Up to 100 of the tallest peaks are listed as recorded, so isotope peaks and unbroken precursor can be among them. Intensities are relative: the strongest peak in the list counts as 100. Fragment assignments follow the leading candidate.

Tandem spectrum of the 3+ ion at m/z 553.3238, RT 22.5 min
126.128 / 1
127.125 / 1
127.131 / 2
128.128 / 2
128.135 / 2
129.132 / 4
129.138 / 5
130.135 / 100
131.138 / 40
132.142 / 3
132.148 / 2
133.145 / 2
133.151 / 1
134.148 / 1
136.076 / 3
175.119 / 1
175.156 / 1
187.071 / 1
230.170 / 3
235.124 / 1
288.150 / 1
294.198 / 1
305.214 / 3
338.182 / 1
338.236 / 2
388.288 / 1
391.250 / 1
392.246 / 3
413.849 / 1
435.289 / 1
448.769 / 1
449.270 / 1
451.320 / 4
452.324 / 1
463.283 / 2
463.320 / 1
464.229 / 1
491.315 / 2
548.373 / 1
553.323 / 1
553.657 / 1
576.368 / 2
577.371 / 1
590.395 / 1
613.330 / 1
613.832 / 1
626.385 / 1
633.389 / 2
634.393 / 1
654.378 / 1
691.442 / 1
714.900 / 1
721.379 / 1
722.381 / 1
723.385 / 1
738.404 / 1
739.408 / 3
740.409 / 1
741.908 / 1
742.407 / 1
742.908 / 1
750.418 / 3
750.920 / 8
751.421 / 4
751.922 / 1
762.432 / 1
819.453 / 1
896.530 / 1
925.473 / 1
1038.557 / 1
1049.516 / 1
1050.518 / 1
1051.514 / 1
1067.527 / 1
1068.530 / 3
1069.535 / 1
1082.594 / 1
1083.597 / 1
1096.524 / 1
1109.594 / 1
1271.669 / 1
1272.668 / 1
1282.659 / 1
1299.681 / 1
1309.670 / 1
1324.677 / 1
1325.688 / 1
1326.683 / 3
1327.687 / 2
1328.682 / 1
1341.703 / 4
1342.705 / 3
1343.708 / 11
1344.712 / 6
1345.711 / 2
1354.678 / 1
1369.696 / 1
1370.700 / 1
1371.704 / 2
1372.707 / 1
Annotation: [(451.320, "y1 +K[TMTpro]"), (896.530, "y5"), (448.769, "y5++"), (1082.594, "y7 +GE"), (392.246, "b1 +[TMTpro]-S"), (463.283, "b2 +A"), (576.368, "b3 +I"), (633.389, "b4 +G"), (762.432, "b5 +E"), (819.453, "b6 +G"), (590.395, "y2-NH3"), (691.442, "y3-NH3"), (435.289, "a2"), (548.373, "a3"), (553.323, "precursor+++"), (305.214, "tag ion"), (126.128, "reporter ion"), (127.125, "reporter ion"), (127.131, "reporter ion"), (128.128, "reporter ion"), (128.135, "reporter ion"), (129.132, "reporter ion"), (129.138, "reporter ion"), (130.135, "reporter ion"), (131.138, "reporter ion"), (132.142, "reporter ion"), (132.148, "reporter ion"), (133.145, "reporter ion"), (133.151, "reporter ion"), (134.148, "reporter ion"), (449.270, "y5++ iso1"), (452.324, "y1 iso1"), (553.657, "precursor+++ iso1"), (577.371, "b3 iso1"), (634.393, "b4 iso1"), (1083.597, "y7 iso1")]
Call: [TMTpro]-SAIGEGMTRK[TMTpro]
Probability: 99%
PTMs: a TMTpro tag on the N-terminus and a TMTpro tag on K10; Calculated mass: 1656.9478 Da; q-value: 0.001

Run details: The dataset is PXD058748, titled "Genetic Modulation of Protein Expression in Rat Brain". The sample is from Rattus norvegicus. Sample conditions: material: whole brain. The digest was prepared with trypsin. The fragmentation method was HCD, and the measurements were made on Orbitrap Fusion.